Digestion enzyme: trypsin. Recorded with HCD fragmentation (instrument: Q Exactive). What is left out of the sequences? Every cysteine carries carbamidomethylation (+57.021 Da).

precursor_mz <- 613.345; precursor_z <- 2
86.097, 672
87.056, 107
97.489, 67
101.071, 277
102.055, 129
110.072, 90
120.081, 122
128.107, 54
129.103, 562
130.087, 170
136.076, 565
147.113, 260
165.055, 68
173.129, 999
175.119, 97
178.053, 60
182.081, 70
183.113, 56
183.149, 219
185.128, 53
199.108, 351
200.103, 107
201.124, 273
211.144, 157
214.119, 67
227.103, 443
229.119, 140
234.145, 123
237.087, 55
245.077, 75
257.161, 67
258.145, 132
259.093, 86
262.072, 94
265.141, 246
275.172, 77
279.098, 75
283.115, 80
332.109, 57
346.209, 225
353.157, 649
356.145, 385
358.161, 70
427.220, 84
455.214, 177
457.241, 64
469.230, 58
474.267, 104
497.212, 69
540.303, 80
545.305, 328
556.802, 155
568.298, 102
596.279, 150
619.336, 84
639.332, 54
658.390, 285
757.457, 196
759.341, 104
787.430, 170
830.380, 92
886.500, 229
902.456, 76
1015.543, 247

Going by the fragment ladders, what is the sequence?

Precursor neutral mass is 1224.675 Da (m/z 613.345, charge state 2+).

y series, C-terminal residue first, counted from water plus a proton (19.018):
y1 147.113: +128.095 = K
y2 275.172: +128.059 = Q
y3 346.209: +71.037 = A
y4 474.267: +128.058 = Q
y5 545.305: +71.038 = A
y6 658.390: +113.085 = L/I
y7 757.457: +99.067 = V
y8 886.500: +129.043 = E
y9 1015.543: +129.043 = E
MH+ - last y ion: 210.14 = perhaps L/I + P (order unknown)

b ladder from the N-terminus, baseline proton = 1.007:
b2 211.144: +210.137 = perhaps L/I + P (order unknown)
b4 469.230: +258.086 = possibly E + E
b5 568.298: +99.068 = V

Putting the steps together: <210.137>EEVLAQAQK. This is not a full sequence. Each L may be isoleucine.

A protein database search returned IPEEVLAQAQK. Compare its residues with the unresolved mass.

210.137 = IP (calculated 210.137)
Its calculated mass is 1224.671 Da, and the precursor gives 1224.675.

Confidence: confident
Fragment assignments: y1 (147.113) | y2 (275.172) | y3 (346.209) | y4 (474.267) | y5 (545.305) | y6 (658.390) | y7 (757.457) | y8 (886.500) | y9 (1015.543) | y10^2+ (556.802) | b2 (211.144) | b4 (469.230) | b5 (568.298) | y1-18 (129.103) | y1-17 (130.087) | y2-18 (257.161) | y2-17 (258.145) | y4-17 (457.241) | a2 (183.149) | a5 (540.303) | int. PEE (356.145) | int. EEV (358.161) | int. PEEV (455.214) | int. PEEVLA (639.332) | Imm-L/I (86.097) | Imm-Q (101.071) | Imm-E (102.055)